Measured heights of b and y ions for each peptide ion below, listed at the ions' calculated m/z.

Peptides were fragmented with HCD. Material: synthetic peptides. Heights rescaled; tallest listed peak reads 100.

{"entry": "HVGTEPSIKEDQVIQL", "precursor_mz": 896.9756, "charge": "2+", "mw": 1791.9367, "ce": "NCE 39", "peak_list": [[132.1019, 7, "y(1)"], [237.1346, 100, "b(2)"], [260.1605, 10, "y(2)"], [294.1561, 4, "b(3)"], [395.2037, 8, "b(4)"], [524.2463, 43, "b(5)"], [597.2935, 9, "b(11)^2+"], [708.3311, 12, "b(7)"], [821.4152, 23, "b(8)"]]}

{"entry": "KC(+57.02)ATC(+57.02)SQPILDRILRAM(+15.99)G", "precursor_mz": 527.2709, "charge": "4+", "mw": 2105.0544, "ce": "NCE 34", "peak_list": [[223.0747, 1, "y(2)"], [231.1125, 1, "b(4)^2+"], [289.1329, 1, "b(2)"], [311.1278, 1, "b(5)^2+"], [354.6438, 2, "b(6)^2+"], [360.1700, 3, "b(3)"], [416.7447, 6, "y(7)^2+"], [418.6731, 1, "b(7)^2+"], [424.2482, 11, "y(11)^3+"], [461.2177, 7, "b(4)"], [474.2582, 2, "y(8)^2+"], [530.8002, 12, "y(9)^2+"], [587.3423, 9, "y(10)^2+"], [621.2484, 9, "b(5)"], [635.8687, 100, "y(11)^2+"], [699.8979, 3, "y(12)^2+"], [708.2803, 5, "b(6)"], [743.4139, 3, "y(13)^2+"], [836.3389, 2, "b(7)"]]}

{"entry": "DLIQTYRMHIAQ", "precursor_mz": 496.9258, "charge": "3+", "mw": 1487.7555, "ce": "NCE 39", "peak_list": [[147.0764, 100, "y(1)"], [218.1135, 56, "y(2)"], [229.1183, 51, "b(2)"], [331.1976, 3, "y(3)"], [342.2024, 3, "b(3)"], [468.2565, 4, "y(4)"], [510.2582, 4, "y(8)^2+"], [574.2875, 5, "y(9)^2+"], [630.8295, 6, "y(10)^2+"], [755.3981, 5, "y(6)"], [918.4614, 8, "y(7)"], [1019.5091, 29, "y(8)"], [1021.5135, 5, "b(8)"], [1147.5677, 5, "y(9)"]]}

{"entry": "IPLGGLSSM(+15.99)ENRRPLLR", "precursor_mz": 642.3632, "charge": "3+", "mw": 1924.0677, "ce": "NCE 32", "peak_list": [[175.1190, 26, "y(1)"], [211.1441, 71, "b(2)"], [324.2282, 6, "b(3)"], [381.2496, 4, "b(4)"], [405.7747, 3, "y(6)^2+"], [438.2711, 7, "b(5)"], [462.7961, 16, "y(7)^2+"], [498.3398, 13, "y(4)"], [644.3511, 5, "y(10)^2+"], [654.4410, 4, "y(5)"], [687.8672, 9, "y(11)^2+"], [714.3748, 4, "b(13)^2+"], [772.9199, 15, "y(13)^2+"], [801.4307, 99, "y(14)^2+"], [819.4432, 8, "b(15)^2+"], [857.9727, 100, "y(15)^2+"], [875.9853, 7, "b(16)^2+"], [906.4991, 52, "y(16)^2+"]]}

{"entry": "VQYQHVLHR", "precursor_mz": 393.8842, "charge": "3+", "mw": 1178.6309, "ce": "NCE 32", "peak_list": [[175.1190, 100, "y(1)"], [228.1343, 9, "b(2)"], [312.1779, 25, "y(2)"], [331.1983, 32, "y(5)^2+"], [425.2619, 57, "y(3)"], [476.7592, 14, "y(7)^2+"], [524.3303, 46, "y(4)"], [661.3893, 62, "y(5)"], [789.4478, 16, "y(6)"]]}